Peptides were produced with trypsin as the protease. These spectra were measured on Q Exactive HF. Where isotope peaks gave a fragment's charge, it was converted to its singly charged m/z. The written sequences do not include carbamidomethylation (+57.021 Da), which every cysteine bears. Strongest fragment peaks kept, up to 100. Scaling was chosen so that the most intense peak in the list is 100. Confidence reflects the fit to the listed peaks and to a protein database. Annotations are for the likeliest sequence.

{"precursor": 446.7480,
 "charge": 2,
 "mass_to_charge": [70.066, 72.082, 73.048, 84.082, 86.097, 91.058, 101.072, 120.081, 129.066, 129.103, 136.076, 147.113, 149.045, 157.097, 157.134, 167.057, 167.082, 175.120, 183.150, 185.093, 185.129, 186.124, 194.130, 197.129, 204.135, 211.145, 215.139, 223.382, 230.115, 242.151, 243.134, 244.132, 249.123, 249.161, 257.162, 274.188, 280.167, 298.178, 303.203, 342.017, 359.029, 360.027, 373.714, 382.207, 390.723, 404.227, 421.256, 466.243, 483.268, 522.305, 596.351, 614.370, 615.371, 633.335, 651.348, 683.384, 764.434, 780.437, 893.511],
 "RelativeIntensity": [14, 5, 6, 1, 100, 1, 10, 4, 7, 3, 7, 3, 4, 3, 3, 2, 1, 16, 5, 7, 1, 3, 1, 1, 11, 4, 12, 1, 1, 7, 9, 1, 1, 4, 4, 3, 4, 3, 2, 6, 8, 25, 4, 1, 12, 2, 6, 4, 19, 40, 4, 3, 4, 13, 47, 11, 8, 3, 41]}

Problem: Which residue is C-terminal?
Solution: It is arginine (R).

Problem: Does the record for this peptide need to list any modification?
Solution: No, none.

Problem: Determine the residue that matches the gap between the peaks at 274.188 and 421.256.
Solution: The difference is 147.068, which corresponds to phenylalanine (F), residue mass 147.068.

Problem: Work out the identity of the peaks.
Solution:
- imm(L/I), 86.10
- y5, 651.35
- y4, 522.31
- y1, 175.12
- y5-H2O, 633.34
- int. IE-CO, 215.14
- a2, 101.07
- int. IE, 243.13
- y6, 764.43
- b3, 242.15
- b2, 129.07
- y3, 421.26
- imm(V), 72.08
- imm(F), 120.08
- y6-H2O 2+, 373.71
- y2-NH3, 257.16
- int. AI-CO, 157.13
- y2, 274.19
- y3-NH3, 404.23
- int. AI, 185.13
- int. TF, 249.12

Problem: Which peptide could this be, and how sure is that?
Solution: GAIETFVR [0.99]

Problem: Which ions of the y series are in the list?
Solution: y1, y2, y3, y4, y5 and y6.

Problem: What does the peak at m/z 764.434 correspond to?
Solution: m/z 764.434, ion y6, the last 6 residues (IETFVR), charge 1+.

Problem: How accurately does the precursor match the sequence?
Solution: Theory gives m/z 446.7480; the error is then 0.0 ppm.